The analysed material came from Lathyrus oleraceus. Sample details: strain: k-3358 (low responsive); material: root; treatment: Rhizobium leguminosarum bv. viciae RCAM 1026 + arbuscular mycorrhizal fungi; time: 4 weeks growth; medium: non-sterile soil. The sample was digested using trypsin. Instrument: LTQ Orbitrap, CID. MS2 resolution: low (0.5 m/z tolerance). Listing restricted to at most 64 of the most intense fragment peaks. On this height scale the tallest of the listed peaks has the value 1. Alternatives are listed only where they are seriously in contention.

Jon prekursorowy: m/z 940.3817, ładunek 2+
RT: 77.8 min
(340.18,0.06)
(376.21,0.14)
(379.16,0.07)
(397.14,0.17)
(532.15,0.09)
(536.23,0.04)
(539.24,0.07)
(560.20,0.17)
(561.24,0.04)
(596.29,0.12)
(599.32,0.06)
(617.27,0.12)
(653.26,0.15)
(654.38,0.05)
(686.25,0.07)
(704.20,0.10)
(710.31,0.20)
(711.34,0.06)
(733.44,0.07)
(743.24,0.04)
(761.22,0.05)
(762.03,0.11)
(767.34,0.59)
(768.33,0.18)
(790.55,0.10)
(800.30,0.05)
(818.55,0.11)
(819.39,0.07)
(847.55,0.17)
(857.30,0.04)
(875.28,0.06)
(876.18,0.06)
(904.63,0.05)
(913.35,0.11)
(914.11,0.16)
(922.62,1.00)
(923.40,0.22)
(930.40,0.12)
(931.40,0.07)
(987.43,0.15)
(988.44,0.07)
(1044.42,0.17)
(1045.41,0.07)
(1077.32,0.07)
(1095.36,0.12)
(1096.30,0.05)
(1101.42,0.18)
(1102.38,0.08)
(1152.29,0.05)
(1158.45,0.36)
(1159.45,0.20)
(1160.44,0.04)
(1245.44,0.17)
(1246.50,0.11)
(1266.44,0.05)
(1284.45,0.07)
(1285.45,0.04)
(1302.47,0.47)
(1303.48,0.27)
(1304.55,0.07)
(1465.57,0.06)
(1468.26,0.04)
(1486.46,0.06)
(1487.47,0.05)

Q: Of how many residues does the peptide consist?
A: 23 residues in total.

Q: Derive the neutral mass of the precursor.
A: That works out to 1878.749 Da: (m/z − 1.00728) × 2.

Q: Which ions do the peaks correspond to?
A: {"340.18": "b5-H2O", "376.21": "y4", "397.14": "b6-H2O", "539.24": "y5", "560.20": "b7-H2O", "561.24": "b7-H2O M+1", "596.29": "y6", "617.27": "b8-H2O", "653.26": "y7", "654.38": "y7 M+1", "704.20": "b9-H2O", "710.31": "y8", "711.34": "y8 M+1", "733.44": "y17 2+", "761.22": "b10-H2O", "762.03": "y18 2+", "767.34": "y9", "768.33": "y9 M+1", "790.55": "y19 2+", "847.55": "y21 2+", "875.28": "b12-H2O", "913.35": "y10-NH3", "930.40": "y10", "987.43": "y11", "988.44": "y11 M+1", "1044.42": "y12", "1045.41": "y12 M+1", "1095.36": "b14-H2O", "1096.30": "b14-H2O M+1", "1101.42": "y13", "1102.38": "y13 M+1", "1158.45": "y14", "1159.45": "y14 M+1", "1245.44": "y15", "1246.50": "y15 M+1", "1266.44": "b17-H2O", "1284.45": "b17", "1302.47": "y16", "1303.48": "y16 M+1", "1465.57": "y17", "1486.46": "b19-H2O", "1487.47": "b19-H2O M+1"}

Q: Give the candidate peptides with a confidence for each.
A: EGGGGGYGSGGGGYGGGGYGGSR
Probability correct: 99%

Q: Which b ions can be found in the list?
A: b17.